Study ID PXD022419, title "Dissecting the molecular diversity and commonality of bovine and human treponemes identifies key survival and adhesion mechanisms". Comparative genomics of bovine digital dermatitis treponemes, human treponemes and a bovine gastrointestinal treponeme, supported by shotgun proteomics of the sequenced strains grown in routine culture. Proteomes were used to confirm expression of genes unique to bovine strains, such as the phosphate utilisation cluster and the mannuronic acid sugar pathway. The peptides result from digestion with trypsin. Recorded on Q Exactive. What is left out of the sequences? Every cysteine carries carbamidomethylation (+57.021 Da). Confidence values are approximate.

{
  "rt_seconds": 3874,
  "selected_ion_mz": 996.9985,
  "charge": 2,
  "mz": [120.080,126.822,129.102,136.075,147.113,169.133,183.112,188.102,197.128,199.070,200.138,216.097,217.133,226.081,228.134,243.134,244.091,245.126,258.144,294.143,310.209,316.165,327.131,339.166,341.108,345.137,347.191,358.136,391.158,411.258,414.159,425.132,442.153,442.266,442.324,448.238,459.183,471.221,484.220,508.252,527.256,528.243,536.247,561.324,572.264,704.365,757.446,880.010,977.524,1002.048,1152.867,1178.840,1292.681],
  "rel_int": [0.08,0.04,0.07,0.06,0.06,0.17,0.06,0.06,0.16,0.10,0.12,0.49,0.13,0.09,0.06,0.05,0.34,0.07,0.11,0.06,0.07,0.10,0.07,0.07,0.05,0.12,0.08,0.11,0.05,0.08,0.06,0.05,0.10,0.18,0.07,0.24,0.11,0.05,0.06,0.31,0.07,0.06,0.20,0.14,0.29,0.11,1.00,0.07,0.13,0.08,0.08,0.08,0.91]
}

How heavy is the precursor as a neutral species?
Applying (m/z − 1.00728) × 2 yields 1991.982 Da.

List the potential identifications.
TNENLEPFAGYPVLTAEK, high

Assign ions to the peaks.
757.45	y7
1292.68	y12
216.10	b2
244.09	int NE
572.26	b5
448.24	y4
536.25	int PFAGY
169.13	int PV-CO
197.13	int PV
561.32	y5
977.52	y9
217.13	int PF-CO
345.14	b3
200.14	int NL-CO
358.14	int NEN
459.18	b4
258.14	y2-H2O
199.07	b2-NH3
316.17	int PFA
442.15	b4-NH3
226.08	int NE-H2O
411.26	int PVLT
347.19	y3
120.08	immonium F
327.13	b3-H2O
129.10	y1-H2O
245.13	int PF
310.21	int PVL
147.11	y1
188.10	a2
228.13	int NL
136.08	immonium Y
243.13	int LE
471.22	int NENL

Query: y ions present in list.
y1, y3, y4, y5, y7, y9 and y12.

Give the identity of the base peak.
m/z 757.446: y7, the last 7 residues (PVLTAEK), charge 1+.